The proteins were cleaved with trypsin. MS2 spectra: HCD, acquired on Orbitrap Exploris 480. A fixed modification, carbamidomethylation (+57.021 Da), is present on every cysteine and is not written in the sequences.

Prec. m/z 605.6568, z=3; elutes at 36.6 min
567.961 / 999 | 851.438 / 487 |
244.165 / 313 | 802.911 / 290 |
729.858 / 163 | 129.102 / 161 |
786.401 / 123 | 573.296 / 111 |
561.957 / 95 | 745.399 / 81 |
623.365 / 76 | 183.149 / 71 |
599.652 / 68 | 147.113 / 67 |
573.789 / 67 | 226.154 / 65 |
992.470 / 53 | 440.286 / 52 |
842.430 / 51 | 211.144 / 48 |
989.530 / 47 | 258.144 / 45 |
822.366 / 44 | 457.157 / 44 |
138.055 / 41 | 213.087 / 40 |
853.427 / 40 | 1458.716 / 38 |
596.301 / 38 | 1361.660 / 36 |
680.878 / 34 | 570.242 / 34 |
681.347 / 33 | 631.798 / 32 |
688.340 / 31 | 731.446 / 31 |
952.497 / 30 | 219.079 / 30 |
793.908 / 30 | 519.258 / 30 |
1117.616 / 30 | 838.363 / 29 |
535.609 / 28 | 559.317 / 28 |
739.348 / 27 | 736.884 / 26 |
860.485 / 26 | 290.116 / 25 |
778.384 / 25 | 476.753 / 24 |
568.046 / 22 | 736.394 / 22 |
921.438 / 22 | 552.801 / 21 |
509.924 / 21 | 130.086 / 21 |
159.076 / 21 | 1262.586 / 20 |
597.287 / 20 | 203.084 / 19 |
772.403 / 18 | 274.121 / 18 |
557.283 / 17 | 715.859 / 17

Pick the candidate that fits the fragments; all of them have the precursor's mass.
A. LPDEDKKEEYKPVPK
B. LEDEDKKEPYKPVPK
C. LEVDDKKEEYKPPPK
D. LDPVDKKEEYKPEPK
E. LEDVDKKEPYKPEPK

A
Ion matches (b and y): 17 for A, 7 for B, 4 for C, 5 for D and 4 for E.

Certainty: almost certain, 99%
Assignments:
y14+++	567.961
y14++	851.438
y2+	244.165
y13++	802.911
y1-H2O+	129.102
b13++	786.401
y12++	745.399
y10++	623.365
a2+	183.149
prec-H2O+++	599.652
y1+	147.113
y2-H2O+	226.154
y4+	440.286
y14-H2O++	842.430
b2+	211.144
y8+	989.530
KE internal	258.144
PDED internal	457.157
PD internal	213.087
y11++	680.878
b5+	570.242
b11++	688.340
y6+	731.446
y13-H2O++	793.908
y9+	1117.616
y13+++	535.609
y9++	559.317
y12-NH3++	736.884
y7+	860.485
y12-H2O++	736.394
y1-NH3+	130.086